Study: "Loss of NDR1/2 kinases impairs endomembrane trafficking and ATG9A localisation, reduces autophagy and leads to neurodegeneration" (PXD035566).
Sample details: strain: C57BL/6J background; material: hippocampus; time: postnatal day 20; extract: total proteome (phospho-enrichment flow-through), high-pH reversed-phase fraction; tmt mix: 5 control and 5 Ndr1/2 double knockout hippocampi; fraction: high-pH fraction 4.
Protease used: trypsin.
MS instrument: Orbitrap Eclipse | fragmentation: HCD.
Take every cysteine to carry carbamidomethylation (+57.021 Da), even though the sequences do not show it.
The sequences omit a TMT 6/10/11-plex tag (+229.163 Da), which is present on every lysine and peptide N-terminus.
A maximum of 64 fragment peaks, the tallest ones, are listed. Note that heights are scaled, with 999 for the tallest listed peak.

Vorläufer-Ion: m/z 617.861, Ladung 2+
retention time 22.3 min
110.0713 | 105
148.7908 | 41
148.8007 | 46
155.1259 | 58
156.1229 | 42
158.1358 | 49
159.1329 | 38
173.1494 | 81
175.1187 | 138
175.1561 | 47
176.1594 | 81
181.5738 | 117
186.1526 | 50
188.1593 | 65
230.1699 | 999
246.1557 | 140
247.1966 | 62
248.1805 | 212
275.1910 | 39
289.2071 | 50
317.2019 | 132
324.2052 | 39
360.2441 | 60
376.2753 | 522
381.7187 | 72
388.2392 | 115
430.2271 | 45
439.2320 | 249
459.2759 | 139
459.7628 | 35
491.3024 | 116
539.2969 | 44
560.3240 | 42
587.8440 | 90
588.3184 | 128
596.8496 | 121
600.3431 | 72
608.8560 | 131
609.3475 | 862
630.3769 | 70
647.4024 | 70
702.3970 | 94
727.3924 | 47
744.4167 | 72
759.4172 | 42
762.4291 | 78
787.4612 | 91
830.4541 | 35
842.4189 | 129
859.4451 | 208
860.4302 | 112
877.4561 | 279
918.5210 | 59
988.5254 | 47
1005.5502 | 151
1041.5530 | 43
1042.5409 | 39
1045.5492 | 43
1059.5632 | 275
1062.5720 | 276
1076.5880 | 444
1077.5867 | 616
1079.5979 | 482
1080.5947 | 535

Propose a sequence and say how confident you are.
SAAERDK [confident]

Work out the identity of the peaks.
* 230.1699 = tag ion
* 289.2071 = a1
* 317.2019 = b1
* 360.2441 = a2
* 376.2753 = y1
* 388.2392 = b2
* 430.2271 = b6²⁺
* 459.2759 = b3
* 459.7628 = y6²⁺
* 491.3024 = y2
* 560.3240 = a4
* 588.3184 = b4
* 608.8560 = prec-H2O²⁺
* 609.3475 = prec-NH3²⁺
* 630.3769 = y3-NH3
* 647.4024 = y3
* 727.3924 = b5-NH3
* 744.4167 = b5
* 759.4172 = y4-NH3
* 830.4541 = y5-NH3
* 842.4189 = b6-NH3
* 859.4451 = b6
* 918.5210 = y6

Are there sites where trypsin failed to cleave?
No cut occurred after R5, so the count is 1.

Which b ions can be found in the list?
b1, b2, b3, b4, b5 and b6.